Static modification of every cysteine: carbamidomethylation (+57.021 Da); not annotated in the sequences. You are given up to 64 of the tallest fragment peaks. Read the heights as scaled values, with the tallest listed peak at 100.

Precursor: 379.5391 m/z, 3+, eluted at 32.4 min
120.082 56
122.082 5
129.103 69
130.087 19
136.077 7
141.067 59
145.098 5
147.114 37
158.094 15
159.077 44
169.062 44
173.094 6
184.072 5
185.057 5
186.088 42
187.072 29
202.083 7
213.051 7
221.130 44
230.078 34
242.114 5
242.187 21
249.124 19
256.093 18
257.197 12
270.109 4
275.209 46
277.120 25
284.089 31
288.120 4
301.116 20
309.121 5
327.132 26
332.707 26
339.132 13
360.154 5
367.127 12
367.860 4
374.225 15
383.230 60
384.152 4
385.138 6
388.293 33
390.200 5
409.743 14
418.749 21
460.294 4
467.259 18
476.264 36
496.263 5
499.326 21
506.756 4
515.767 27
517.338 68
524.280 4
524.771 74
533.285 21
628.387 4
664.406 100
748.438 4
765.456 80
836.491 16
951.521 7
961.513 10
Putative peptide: ANDATFEIKK (99%)
Mods: none
Mass error: +7.1 ppm
Share of listed intensity explained: 83%
Cleavages seen: 9 of 9
From protein: Pyruvate dehydrogenase E1 component subunit alpha, somatic form, mitochondrial (PDHA1, P08559)
Protein positions: 31-40
Species: Homo sapiens
Residues whose order the peaks leave open: none
Annotated peaks: 120.082: F immonium; 129.103: y1-H2O; 130.087: y1-NH3; 145.098: int. AT-CO; 147.114: y1; 158.094: a2; 159.077: int. DA-CO; 169.062: b2-NH3; 173.094: int. AT; 186.088: b2; 187.072: int. DA; 202.083: int. ND-CO; 221.130: int. TF-CO; 230.078: int. ND; 242.187: int. IK; 249.124: int. TF; 257.197: y2-H2O; 270.109: int. DAT-H2O; 275.209: y2; 277.120: int. FE; 284.089: b3-NH3; 288.120: int. DAT; 301.116: b3; 332.707: y5++; 374.225: y6-H2O++; 383.230: y6++; 388.293: y3; 409.743: y7-H2O++; 418.749: y7++; 467.259: y8-H2O++; 476.264: y8++; 499.326: y4-H2O; 517.338: y4; 524.280: y9-H2O++; 524.771: y9-NH3++; 533.285: y9++; 664.406: y5; 765.456: y6; 836.491: y7; 951.521: y8

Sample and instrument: The sample comes from Homo sapiens. Fragmentation = HCD.